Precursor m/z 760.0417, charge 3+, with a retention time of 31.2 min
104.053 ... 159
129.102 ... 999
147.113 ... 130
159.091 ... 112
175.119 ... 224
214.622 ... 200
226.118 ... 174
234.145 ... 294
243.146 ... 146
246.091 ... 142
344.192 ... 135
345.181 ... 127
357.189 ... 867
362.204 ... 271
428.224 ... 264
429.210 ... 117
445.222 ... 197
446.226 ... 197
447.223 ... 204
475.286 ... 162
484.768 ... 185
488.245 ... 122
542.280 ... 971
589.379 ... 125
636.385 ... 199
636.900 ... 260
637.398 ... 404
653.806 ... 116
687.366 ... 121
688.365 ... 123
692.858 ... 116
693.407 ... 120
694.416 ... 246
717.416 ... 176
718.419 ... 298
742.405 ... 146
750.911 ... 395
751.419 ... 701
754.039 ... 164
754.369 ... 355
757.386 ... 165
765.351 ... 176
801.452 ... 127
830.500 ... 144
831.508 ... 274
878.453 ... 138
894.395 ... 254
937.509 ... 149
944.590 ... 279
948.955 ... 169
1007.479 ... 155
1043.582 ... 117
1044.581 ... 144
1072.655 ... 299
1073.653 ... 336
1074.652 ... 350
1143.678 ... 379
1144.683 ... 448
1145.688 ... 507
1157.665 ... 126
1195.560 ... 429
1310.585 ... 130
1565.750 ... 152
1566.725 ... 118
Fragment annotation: 542.280 is b10²⁺, 357.189 is b6²⁺, 1195.560 is y10, 754.369 is parent-NH3³⁺, 428.224 is b8²⁺, 894.395 is y7, 175.119 is y1, 214.622 is b3²⁺, 484.768 is b9²⁺, 765.351 is y6, 757.386 is b14²⁺, 754.039 is parent-H2O³⁺, 1007.479 is y8, 1565.750 is y14, 1310.585 is y11, 488.245 is y4, 692.858 is b13²⁺
Possible sequences: {"RRDGLDAAIDSTLENYSPER": "99%"}
PTMs: none
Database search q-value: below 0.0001
Taxon: Akkermansia muciniphila

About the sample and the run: The sample originates from Akkermansia muciniphila ATCC BAA-835. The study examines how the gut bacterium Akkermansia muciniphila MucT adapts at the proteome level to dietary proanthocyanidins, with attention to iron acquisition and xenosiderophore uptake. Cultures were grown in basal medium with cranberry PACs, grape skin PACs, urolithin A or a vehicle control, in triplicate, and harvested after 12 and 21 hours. Cell pellets lysed by sonication in Tris buffer, proteins reduced, alkylated and trypsin digested; peptides analysed by nanoLC-MS/MS on an nLC1000 with an Orbitrap Exploris 480. Sample details: strain: MucT (ATCC BAA-835); material: cells; medium: basal medium; treatment: vehicle control; time: 12 h. Digested with trypsin. Tandem mass spectra were obtained on Orbitrap Exploris 480 by means of HCD fragmentation.